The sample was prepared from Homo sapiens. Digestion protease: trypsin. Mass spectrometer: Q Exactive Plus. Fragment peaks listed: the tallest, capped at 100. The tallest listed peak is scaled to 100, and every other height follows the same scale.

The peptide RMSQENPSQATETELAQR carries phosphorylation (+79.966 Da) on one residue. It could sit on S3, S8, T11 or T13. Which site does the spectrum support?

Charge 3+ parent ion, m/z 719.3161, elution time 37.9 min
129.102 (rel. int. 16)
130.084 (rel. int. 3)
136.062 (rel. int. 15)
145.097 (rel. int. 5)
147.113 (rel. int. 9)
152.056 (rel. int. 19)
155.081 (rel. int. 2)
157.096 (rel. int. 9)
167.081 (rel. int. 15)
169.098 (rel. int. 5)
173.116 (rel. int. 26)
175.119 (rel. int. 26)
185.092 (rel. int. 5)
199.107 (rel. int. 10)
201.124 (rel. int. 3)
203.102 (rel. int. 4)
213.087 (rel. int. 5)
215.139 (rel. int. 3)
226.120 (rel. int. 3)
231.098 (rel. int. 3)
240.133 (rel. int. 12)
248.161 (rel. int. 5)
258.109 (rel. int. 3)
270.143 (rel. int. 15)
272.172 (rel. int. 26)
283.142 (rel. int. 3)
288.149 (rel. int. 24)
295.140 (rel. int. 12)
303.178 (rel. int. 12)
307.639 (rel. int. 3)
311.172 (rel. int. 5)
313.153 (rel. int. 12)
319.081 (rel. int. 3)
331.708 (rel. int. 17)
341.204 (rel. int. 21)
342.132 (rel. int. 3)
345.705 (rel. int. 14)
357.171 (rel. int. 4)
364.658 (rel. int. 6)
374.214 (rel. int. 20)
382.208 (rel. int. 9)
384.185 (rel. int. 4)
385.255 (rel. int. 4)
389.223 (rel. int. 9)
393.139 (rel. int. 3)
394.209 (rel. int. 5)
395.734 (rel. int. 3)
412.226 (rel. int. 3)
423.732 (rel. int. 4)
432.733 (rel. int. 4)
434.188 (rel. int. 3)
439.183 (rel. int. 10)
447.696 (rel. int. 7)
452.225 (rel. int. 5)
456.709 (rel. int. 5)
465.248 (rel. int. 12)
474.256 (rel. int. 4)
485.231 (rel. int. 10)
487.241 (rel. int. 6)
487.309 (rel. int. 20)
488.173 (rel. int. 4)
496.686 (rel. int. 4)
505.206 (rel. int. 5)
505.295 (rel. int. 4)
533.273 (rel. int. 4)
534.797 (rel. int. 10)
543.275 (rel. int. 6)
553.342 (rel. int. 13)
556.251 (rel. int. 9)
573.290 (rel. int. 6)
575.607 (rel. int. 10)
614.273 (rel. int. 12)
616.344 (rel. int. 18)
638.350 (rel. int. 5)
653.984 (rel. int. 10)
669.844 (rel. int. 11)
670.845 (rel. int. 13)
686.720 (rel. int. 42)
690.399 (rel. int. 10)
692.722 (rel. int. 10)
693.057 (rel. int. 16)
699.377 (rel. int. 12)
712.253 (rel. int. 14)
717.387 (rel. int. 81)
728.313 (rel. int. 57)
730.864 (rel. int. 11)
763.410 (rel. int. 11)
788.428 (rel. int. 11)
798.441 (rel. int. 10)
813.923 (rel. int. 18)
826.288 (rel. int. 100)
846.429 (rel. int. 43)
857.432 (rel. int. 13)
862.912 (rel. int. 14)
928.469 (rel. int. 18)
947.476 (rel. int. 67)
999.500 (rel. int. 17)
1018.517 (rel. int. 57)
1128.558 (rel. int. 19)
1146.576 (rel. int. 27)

The modification is on S3: RMS(+79.97)QENPSQATETELAQR. b5 at 712.253 and b6 at 826.288 can be explained by S3 but not by S8. S3 accounts for b6 at 826.288, y8 at 947.476 and y9 at 1018.517, which T11 cannot do. S3 accounts for y6 at 717.387, b6 at 826.288 and y8 at 947.476, which T13 cannot do.

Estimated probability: 0.99
Annotated peaks: 175.119: y1, 303.178: y2, 374.214: y3, 616.344: y5, 717.387: y6, 846.429: y7, 947.476: y8, 1018.517: y9, 1146.576: y10, 288.149: b2, 712.253: b5, 826.288: b6, 699.377: y6-H2O, 1128.558: y10-H2O, 357.171: b3-H3PO4, 485.231: b4-H3PO4, 614.273: b5-H3PO4, 307.639: b5-H3PO4(2+), 728.313: b6-H3PO4, 364.658: b6-H3PO4(2+), 456.709: b8-H3PO4(2+), 496.686: b8-H2O(2+), 556.251: b10-H3PO4(2+), 157.096: PS-CO internal, 167.081: PS-H2O internal, 185.092: PS internal, 203.102: TE-CO internal, 213.087: TE-H2O internal, 231.098: TE internal, 258.109: QE internal, 295.140: PSQ-H2O internal, 313.153: PSQ internal, 384.185: PSQA internal